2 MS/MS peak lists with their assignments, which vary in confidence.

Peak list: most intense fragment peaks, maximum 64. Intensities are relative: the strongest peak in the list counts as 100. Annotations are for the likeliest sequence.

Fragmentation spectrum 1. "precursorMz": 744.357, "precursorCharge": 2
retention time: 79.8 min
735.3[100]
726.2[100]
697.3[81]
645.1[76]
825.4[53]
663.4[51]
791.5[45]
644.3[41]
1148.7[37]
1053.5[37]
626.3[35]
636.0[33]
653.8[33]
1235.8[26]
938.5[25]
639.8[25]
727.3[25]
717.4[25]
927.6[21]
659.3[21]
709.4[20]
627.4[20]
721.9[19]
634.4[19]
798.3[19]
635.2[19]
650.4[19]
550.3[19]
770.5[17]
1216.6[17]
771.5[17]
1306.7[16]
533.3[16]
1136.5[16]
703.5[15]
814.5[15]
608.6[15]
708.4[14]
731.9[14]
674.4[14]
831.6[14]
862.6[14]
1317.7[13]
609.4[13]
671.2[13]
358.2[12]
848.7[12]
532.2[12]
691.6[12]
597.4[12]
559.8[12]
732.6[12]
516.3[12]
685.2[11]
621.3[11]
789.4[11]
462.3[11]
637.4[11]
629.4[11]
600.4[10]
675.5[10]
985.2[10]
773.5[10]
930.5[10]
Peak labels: y6 = 697.3, y7 = 825.4, y8 = 938.5, y9 = 1053.5, y10 = 1216.6, y11 = 1317.7, y11++ = 659.3, b5 = 550.3, b6 = 663.4, b7 = 791.5, b10 = 1148.7, b12 = 1306.7, b12++ = 653.8, b7-H2O = 773.5, precursor-H2O++ = 735.3
ID: VATYDLKPEMSAY, firm

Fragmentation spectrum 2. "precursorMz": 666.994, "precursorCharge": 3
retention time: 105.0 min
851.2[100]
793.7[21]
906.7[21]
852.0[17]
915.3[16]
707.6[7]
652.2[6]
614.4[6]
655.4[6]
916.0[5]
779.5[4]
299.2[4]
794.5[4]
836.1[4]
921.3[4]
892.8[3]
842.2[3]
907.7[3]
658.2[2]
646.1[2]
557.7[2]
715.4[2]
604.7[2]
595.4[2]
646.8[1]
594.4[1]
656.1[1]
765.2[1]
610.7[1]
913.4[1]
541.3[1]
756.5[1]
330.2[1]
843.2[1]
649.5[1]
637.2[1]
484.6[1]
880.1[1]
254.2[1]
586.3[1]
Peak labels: y9++ = 614.4, y11++ = 707.6, y13++ = 793.7, y14++ = 851.2, y15++ = 915.3, b2 = 299.2
ID: (+57.02)-IQDGDSVIFYNFRPDR, fair

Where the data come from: Species sampled: Bacillus subtilis subsp. subtilis str. 168. Sample conditions: strain: 168 trp+; material: cells; extract: trypsin digest; method: LTQ Orbitrap Elite, CID. The peptides come from proteins digested with trypsin. Method used for fragmentation: CID. MS2 resolution: low (0.5 m/z tolerance).